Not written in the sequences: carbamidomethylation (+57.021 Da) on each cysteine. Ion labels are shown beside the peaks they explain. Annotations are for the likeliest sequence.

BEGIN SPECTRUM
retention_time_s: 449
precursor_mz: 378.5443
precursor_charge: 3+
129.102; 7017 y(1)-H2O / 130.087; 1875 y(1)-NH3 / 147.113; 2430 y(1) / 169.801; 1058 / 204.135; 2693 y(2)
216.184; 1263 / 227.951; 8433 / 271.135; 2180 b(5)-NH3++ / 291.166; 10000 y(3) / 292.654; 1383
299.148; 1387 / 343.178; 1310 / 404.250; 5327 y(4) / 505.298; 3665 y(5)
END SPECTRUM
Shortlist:
1) KAKDDATLSGK, high, 99%
Formula: C47H84N14O18
Theoretical neutral mass: 1132.6088 Da
Precursor mass error: +2.0 ppm
Explained intensity: 70%
Cleavages seen: 5 of 10
Precursor neutral mass: 1132.611 Da
Order not fixed by the main ion series: K1-A6

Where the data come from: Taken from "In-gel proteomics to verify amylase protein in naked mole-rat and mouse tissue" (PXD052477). The study covers Mus musculus and Heterocephalus glaber. Conditions of this sample: extract: in-gel tryptic digest. Protein digestion was performed with trypsin. Data were collected with HCD fragmentation on Orbitrap Exploris 480.